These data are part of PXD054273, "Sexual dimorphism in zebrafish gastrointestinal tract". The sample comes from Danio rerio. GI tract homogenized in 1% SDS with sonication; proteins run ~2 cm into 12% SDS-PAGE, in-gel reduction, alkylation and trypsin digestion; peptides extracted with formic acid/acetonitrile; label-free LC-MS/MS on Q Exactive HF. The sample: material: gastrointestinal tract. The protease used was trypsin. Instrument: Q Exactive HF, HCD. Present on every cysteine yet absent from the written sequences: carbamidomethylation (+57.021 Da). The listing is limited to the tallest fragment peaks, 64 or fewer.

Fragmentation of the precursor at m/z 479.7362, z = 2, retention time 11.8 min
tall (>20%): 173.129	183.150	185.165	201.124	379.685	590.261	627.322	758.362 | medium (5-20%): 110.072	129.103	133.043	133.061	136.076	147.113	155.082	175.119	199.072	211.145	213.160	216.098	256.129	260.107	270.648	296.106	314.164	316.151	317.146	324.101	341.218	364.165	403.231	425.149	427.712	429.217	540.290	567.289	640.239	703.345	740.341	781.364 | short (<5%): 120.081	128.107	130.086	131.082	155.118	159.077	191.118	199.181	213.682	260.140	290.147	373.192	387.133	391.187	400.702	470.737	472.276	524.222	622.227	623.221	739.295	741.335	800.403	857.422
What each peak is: 147.113 -> y_1, 364.165 -> y_3, 590.261 -> y_5, 703.345 -> y_6, 800.403 -> y_7, 400.702 -> y_7^2+, 857.422 -> y_8, 429.217 -> y_8^2+, 159.077 -> b_2, 256.129 -> b_3, 129.103 -> y_1-H2O, 130.086 -> y_1-NH3, 131.082 -> a_2, 470.737 -> prec-H2O^2+, 133.043 -> imm C(cam)
Likeliest peptide: TGPIPECGK
Conf.: 0.99
Molecular formula: C40H67N11O14S; Bonds covered: 6 of 8; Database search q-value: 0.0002; From protein: Solute carrier family 6 member 19b isoform X1 (slc6a19b, A0AC58HFG9)